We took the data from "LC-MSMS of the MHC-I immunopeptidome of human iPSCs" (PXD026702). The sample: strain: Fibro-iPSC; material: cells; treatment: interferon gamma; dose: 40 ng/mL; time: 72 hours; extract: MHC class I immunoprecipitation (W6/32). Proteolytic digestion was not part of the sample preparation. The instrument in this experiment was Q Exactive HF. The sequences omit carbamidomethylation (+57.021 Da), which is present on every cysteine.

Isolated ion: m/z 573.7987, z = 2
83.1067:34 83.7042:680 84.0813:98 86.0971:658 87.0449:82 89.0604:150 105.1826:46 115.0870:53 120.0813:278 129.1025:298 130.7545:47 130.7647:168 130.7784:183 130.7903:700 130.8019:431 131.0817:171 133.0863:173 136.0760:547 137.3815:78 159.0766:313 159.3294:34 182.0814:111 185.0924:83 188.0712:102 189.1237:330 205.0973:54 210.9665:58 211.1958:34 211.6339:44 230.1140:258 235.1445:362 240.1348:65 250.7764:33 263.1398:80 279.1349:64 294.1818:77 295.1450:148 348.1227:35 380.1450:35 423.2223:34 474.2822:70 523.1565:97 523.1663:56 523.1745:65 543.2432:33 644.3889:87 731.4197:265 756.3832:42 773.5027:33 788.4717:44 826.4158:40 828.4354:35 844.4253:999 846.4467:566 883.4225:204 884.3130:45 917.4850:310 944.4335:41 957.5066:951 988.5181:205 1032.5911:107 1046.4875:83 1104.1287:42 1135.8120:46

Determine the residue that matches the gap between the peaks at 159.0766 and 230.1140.
A gap of 71.0374 fits alanine (A), residue mass 71.0371.

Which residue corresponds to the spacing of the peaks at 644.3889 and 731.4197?
gap=87.0308; residue=serine (S); residue mass=87.0320

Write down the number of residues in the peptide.
A total of 11 residues.

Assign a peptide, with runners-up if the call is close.
SAAADSAVRLW
How sure: very high

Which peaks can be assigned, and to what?
205.0973 = y1, 474.2822 = y3, 644.3889 = y5, 731.4197 = y6, 846.4467 = y7, 917.4850 = y8, 988.5181 = y9, 159.0766 = b2, 230.1140 = b3, 828.4354 = y7-H2O, 131.0817 = a2, 86.0971 = imm L/I

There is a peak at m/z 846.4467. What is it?
The peak at m/z 846.4467 is assigned to y7, which represents the last 7 residues (DSAVRLW), charge 1+.

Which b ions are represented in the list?
b2 and b3.

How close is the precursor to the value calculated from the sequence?
The calculated m/z comes out at 573.7987, for an error of -0.1 ppm.